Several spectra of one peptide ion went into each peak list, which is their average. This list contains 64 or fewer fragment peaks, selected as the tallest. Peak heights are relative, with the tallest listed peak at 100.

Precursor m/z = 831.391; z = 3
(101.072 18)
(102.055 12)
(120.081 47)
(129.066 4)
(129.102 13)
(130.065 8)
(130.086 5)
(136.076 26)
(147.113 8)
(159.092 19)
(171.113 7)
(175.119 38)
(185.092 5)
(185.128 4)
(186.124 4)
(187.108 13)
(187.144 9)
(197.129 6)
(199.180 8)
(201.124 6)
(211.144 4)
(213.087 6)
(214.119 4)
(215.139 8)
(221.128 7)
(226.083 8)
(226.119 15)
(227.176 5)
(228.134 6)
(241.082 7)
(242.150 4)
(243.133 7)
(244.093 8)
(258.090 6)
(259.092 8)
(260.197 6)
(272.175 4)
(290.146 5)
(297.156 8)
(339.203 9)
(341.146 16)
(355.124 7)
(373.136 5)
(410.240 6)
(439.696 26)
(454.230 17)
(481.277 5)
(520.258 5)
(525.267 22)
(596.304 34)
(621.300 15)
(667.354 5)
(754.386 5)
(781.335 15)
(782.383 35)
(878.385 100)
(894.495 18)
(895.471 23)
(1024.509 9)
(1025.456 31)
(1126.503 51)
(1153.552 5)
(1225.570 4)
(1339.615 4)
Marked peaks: y1+ +R 175.119 | y2+ +D 290.146 | y4+ +MV 520.258 | y5+ +T 621.300 | y6+ +C[Carbamidomethyl] 781.335 | y7+ +P 878.385 | y7++ 439.696 | y8+ +F 1025.456 | y9+ +T 1126.503 | y10+ +V 1225.570 | y11+ +N 1339.615 | b2+ +DP 213.087 | b3+ +Q 341.146 | b4+ +L 454.230 | b5+ +A 525.267 | b6+ +A 596.304 | b7+ +W 782.383 | b8+ +I 895.471 | b9+ +E 1024.509 | b10+ +E 1153.552 | a2+ 185.092 | a7+ 754.386 | int(LA) 185.128 | int(NV-CO) 186.124 | int(VT) 201.124 | int(NV) 214.119 | int(IE-CO) 215.139 | int(EN-H2O) 226.083 | int(PQ) 226.119 | int(EE-H2O) 241.082 | int(QL) 242.150 | int(IE) 243.133 | int(EN) 244.093 | int(PC[Carbamidomethyl]) 258.090 | int(EE) 259.092 | int(PQL) 339.203 | int(EEN-H2O) 355.124 | int(EEN) 373.136 | int(PQLA) 410.240 | int(PQLAA) 481.277 | int(PQLAAW) 667.354 | imm Q 101.072 | imm E 102.055 | imm F 120.081 | imm W 159.092
What it could be:
  DPQLAAWIEENVTFPC[Carbamidomethyl]TMVDR - 99%
Molecular formula: C109H166N28O35S2 | Backbone bonds with an ion: 18 of 20 | Protein: D-mannonate oxidoreductase (uxuB, P39160) | Position in protein: 207-227 | Organism: Escherichia coli | Residues whose order the peaks leave open: D1-P2, M18-V19

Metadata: Sample source (organism): Escherichia coli. The method of fragmentation was HCD.